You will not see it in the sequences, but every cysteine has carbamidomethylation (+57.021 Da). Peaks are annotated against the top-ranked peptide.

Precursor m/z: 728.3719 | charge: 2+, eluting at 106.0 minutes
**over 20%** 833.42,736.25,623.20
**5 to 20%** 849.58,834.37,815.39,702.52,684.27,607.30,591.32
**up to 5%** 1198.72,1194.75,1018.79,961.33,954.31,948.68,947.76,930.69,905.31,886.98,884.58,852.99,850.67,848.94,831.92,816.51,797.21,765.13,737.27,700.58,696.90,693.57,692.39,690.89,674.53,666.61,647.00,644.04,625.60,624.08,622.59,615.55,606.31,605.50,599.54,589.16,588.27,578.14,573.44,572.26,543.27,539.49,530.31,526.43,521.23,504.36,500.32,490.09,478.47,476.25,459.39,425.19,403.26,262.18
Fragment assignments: b7 (833.42), y5 (623.20), y6 (736.25), b7-H2O (815.39), y7 (849.58), b7 13C (834.37), b6-H2O (702.52), b5 (607.30), y5 13C (624.08), y10 (1198.72), b10 (1194.75), a6 (692.39), y5-NH3 (606.31), y8 (948.68), y6 13C (737.27), y7 13C (850.67)
Plausible peptides: {"[+42.0106]-SKYSVLLPTYNE": "99%"}
Modifications: acetylation on the N-terminus
Chemical formula: C67H102N14O22
Calculated mass: 1454.7293 Da
Precursor mass error: -0.0 ppm
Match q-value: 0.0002
Protein match: Dolichol-phosphate mannosyltransferase (dpm1, O14466)
Location: 2-13
Protein's organism: Schizosaccharomyces pombe
Neutral mass: 1454.729 Da

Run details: The sample is from Schizosaccharomyces pombe OY26. Conditions of this sample: strain: oy26; material: whole cell lysate; extract: in-gel digest with GluC. Cleaved with Glu-C. Note that the data were acquired on LTQ Orbitrap Elite with CID fragmentation. The fragment scans are low resolution (about ±0.5 m/z).